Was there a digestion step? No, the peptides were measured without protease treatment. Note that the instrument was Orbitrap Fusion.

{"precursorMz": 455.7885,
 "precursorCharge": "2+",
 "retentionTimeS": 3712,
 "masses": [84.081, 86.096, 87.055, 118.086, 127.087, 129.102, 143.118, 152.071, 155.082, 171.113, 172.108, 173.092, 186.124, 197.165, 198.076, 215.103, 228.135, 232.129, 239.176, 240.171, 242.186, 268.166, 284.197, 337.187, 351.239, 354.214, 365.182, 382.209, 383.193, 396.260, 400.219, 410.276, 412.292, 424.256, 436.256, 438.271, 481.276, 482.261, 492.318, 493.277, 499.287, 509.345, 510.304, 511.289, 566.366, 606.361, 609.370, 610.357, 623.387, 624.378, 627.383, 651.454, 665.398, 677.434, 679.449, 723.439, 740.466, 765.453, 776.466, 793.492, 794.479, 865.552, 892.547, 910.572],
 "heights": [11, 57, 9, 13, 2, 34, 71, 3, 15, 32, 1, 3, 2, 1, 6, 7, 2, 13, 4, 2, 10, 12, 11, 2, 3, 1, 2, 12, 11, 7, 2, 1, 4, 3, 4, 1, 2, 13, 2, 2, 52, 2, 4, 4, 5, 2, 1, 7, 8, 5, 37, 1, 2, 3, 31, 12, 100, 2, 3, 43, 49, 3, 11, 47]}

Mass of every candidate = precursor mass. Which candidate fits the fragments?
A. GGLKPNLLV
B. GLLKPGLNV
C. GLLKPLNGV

Option B, GLLKPGLNV.

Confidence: 0.99
Peaks accounted for: 84.08 Imm-K-NH3; 86.10 Imm-L/I; 87.06 Imm-N; 118.09 y1; 127.09 internal PG-CO; 143.12 a2; 155.08 internal PG; 171.11 b2; 215.10 y2-NH3; 228.14 internal LN; 232.13 y2; 242.19 internal LK; 268.17 internal PGL; 284.20 b3; 382.21 internal PGLN; 396.26 internal LKPG; 412.29 b4; 482.26 y5-NH3; 492.32 b5-NH3; 499.29 y5; 509.35 b5; 566.37 b6; 610.36 y6-NH3; 627.38 y6; 651.45 a7; 679.45 b7; 723.44 y7-NH3; 740.47 y7; 776.47 b8-NH3; 793.49 b8; 910.57 p